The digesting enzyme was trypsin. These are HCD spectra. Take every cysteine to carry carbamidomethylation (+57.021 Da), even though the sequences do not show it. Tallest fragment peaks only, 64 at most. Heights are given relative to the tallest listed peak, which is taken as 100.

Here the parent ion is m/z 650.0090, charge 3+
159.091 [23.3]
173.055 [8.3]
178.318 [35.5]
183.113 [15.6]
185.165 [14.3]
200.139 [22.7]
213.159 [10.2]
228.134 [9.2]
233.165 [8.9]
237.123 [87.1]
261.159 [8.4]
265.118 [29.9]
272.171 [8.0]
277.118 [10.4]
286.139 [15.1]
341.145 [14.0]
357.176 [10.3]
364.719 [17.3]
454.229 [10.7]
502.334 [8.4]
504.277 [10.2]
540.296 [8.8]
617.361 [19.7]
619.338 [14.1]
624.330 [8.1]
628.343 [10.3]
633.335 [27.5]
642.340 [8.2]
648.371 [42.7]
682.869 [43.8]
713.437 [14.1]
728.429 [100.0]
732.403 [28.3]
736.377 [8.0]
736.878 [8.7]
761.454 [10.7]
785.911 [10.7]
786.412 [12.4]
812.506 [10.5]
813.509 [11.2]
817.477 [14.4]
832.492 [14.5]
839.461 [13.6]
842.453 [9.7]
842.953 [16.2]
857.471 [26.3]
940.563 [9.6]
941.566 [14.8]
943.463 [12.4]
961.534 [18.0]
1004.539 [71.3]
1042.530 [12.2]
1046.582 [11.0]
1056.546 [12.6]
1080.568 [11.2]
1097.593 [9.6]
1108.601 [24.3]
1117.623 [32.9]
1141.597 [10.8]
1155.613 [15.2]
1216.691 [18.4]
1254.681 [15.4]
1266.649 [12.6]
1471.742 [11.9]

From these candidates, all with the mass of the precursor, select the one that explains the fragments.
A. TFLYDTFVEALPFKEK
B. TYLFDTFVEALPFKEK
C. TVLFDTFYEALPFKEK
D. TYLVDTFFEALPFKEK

TYLVDTFFEALPFKEK, option D.

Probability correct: 0.99
Labelled peaks:
648.37,y5
761.45,y6
832.49,y7
961.53,y8
1108.60,y9
628.34,y10^2
1471.74,y12
736.38,y12^2
785.91,y13^2
842.45,y14^2
265.12,b2
619.34,y10-H2O^2
237.12,a2
736.88,y12^2 13C
786.41,y13^2 13C
842.95,y14^2 13C